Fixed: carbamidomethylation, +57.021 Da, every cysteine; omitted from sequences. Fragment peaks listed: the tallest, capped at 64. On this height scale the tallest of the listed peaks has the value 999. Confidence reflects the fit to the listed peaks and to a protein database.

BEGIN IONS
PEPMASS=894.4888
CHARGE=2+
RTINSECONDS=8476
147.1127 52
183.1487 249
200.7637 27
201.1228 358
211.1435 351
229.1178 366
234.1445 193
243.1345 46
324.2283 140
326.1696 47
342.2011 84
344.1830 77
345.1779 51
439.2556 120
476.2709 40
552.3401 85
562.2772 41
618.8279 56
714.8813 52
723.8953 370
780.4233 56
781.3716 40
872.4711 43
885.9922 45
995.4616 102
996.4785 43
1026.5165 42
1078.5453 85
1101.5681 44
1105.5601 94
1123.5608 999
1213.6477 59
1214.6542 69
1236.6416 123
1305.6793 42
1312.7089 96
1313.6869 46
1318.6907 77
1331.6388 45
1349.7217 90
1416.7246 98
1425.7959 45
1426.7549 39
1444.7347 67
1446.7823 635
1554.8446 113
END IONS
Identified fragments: {"y1": 147.11, "y2": 234.14, "y4": 476.27, "y10": 1026.52, "y11": 1123.56, "y11^2+": 562.28, "y12": 1236.64, "y12^2+": 618.83, "y13": 1349.72, "y14": 1446.78, "y14^2+": 723.90, "b2": 229.12, "b3": 342.20, "b4": 439.26, "b5": 552.34, "b13": 1312.71, "b14": 1425.80, "b15": 1554.84, "y3-H2O": 345.18, "y11-H2O": 1105.56, "y14-H2O^2+": 714.88, "a2": 201.12, "LP-CO internal": 183.15, "LP internal": 211.14, "IE internal": 243.13, "LLP internal": 324.23}
Peptide candidates:
#1 DLLPLLPGTIAGEIESK, carrying a sodium ion in place of a proton (+21.982 Da) at an undetermined site | 90%
From protein: Integrin beta-8 (ITGB8, P26012)
Protein positions: 353-369
Taxon: Homo sapiens

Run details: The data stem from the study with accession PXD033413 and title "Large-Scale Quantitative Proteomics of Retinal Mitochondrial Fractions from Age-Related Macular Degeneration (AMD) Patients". The origin of the sample is Homo sapiens. The sample: material: retinal pigment epithelium, organelle-enriched fraction; clinical group: no AMD (Minnesota Grading System stage 1). Digestion was done with trypsin. Acquisition instrument: Orbitrap Fusion Lumos.